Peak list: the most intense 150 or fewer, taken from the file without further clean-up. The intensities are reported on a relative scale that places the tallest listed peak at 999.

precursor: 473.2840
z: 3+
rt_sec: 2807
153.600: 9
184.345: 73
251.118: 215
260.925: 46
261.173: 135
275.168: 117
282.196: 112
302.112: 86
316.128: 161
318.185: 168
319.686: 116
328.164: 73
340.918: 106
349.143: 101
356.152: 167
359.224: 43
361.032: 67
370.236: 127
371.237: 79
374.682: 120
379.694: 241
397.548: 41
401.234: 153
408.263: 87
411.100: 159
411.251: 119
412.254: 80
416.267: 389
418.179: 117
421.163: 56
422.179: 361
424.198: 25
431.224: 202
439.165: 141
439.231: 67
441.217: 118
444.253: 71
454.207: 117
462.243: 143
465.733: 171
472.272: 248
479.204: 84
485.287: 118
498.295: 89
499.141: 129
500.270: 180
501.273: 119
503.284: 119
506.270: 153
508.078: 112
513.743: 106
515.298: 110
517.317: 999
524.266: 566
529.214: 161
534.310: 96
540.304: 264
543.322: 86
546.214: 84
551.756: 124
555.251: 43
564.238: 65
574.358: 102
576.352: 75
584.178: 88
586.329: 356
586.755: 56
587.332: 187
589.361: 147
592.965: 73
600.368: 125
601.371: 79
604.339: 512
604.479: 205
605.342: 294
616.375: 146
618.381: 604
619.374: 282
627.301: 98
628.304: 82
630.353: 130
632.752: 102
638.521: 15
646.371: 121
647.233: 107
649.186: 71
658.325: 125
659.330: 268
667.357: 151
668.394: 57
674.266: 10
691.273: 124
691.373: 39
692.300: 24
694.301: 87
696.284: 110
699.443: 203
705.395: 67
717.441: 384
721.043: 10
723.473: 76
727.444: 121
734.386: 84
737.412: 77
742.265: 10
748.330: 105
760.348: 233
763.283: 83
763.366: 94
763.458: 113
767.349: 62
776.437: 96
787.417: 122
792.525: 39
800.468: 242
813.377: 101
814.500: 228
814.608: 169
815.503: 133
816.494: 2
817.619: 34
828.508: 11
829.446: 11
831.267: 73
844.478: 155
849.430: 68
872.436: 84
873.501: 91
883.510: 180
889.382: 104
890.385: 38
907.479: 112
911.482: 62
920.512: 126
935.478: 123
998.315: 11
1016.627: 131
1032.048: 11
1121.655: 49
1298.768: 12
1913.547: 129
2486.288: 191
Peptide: KAVAFSPVTELKK
Assignment confidence: very likely
Modifications: none
Molecular formula: C66H112N16O18
Error: -2.7 ppm
Bonds covered: 4 of 12
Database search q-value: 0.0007
From protein: ATP-dependent 6-phosphofructokinase, liver type (PFKL, P17858)
Matched peaks: y6²⁺ 359.224, internal TELK 472.272, b5 517.317, internal PVTEL 540.304, a6 576.352, b6-H2O 586.329, b6-H2O iso1 587.332, y5-H2O 600.368, y5-H2O iso1 601.371, b6 604.339, b6 iso1 605.342, y5 618.381, internal PVTELK 668.394, y6-H2O 699.443, y6 717.441, b8 800.468, y7 814.500, y7 iso1 815.503, b9-H2O 883.510

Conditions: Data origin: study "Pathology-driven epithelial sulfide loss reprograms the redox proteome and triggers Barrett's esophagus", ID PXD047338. The specimen is from Homo sapiens. Experimental condition: material: esophageal biopsy. The sample was digested using trypsin. Run on timsTOF Pro 2.